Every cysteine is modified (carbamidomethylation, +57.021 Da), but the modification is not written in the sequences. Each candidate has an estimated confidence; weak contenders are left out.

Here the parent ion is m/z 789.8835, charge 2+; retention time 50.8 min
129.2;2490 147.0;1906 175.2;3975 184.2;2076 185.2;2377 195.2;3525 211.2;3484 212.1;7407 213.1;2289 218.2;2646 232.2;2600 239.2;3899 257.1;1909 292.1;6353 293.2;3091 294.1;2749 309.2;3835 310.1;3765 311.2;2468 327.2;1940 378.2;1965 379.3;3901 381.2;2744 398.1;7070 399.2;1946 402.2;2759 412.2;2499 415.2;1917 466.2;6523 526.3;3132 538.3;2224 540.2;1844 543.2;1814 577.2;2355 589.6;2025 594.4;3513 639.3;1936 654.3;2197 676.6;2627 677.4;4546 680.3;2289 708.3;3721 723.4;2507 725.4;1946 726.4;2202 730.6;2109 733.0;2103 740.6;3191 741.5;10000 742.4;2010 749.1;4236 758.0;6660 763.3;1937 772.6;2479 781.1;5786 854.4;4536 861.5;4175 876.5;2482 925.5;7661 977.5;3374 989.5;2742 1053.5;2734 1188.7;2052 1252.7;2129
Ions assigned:
- y1 +K, 147.0
- y2 +A, 218.2
- y4 +TM[+15.9949], 466.2
- y5 +Q, 594.4
- y6 +F, 741.5
- y7 +I, 854.4
- y8 +A, 925.5
- y9 +Q, 1053.5
- y11 +AQ, 1252.7
- y13^2+ +PD, 733.0
- b2 +NP, 212.1
- b3 +D, 327.2
- b4 +A, 398.1
- b5 +Q, 526.3
- b6 +Q, 654.3
- b7 +A, 725.4
- y1-H2O, 129.2
- y5-NH3, 577.2
- y6-H2O, 723.4
- b2-NH3, 195.2
- b3-H2O, 309.2
- b4-NH3, 381.2
- a2, 184.2
- p-H2O^2+, 781.1
- b4 M+1, 399.2
- y6 M+1, 742.4
Potential peptides:
#1 NPDAQQAIFQTM[+15.9949]AK, probability 99%
Formula: C67H107N19O23S
Calculated monoisotopic mass: 1577.7508 Da
Explained intensity: 46%
Cleavages seen: 12 of 13
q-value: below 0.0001
Neutral mass: 1577.752 Da

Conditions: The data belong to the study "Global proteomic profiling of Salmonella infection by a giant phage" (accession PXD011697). Sample origin: Salmonella phage SPN3US. For digestion, trypsin was used. Spectra were acquired on Orbitrap Fusion Lumos. MS2 resolution: low (0.5 m/z tolerance).